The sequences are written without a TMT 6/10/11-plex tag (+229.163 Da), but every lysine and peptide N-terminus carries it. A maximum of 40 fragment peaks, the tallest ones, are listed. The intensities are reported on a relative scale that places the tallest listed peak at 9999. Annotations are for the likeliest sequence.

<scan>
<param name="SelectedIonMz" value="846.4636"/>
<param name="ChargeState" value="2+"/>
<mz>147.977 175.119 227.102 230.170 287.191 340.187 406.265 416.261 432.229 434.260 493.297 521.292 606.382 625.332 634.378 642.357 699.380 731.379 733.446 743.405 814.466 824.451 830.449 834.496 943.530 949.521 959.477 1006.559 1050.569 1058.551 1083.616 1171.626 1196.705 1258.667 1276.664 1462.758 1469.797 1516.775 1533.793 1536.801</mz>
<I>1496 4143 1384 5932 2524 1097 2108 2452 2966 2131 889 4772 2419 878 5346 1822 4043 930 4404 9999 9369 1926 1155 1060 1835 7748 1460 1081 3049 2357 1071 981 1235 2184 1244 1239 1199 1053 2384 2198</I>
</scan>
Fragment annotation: y1 175.119, y3 416.261, y5 642.357, y6 743.405, y8 959.477, y9 1058.551, y10 1171.626, y11 1258.667, b1 287.191, b2 434.260, b3 521.292, b4 634.378, b5 733.446, b6 834.496, b7 949.521, b8 1050.569, b10 1276.664, y5-NH3 625.332, a2 406.265, a3 493.297, a4 606.382, int(PE) 227.102, int(PEL) 340.187, whole tag 230.170
Assignment: GFSIVTDTPELQR 99%
Modified residues: only the fixed ones
Chemical formula: C72[13C]4H123N18[15N]O24
Matched intensity: 67%
Cleavages seen: 10 of 12
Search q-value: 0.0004

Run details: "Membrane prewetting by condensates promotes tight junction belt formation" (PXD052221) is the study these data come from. The sample under study is from Canis lupus familiaris. The sample: strain: MDCK-II. Cleaved with trypsin. For these measurements the instrument was Orbitrap Fusion Lumos.